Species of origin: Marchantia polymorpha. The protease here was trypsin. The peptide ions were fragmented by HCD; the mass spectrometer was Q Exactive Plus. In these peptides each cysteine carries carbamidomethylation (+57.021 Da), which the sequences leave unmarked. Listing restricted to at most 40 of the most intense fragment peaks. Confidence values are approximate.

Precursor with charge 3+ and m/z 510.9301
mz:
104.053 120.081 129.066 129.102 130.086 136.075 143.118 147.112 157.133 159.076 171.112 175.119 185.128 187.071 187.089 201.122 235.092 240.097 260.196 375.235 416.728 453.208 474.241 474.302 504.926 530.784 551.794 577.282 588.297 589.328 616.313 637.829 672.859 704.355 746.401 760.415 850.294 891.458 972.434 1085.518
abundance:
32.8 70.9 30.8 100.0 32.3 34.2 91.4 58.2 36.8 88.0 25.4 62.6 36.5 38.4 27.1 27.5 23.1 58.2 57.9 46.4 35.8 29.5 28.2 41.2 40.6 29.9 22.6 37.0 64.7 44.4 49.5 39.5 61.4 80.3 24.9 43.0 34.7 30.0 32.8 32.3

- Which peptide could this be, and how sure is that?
  QQVDLDKDDVSLR (confidence 99%)

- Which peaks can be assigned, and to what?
  175.119 y1; 375.235 y3; 474.302 y4; 589.328 y5; 704.355 y6; 416.728 y7^2; 474.241 y8^2; 530.784 y9^2; 588.297 y10^2; 637.829 y11^2; 240.097 b2-NH3; 453.208 b4-H2O; 504.926 precursor-H2O^3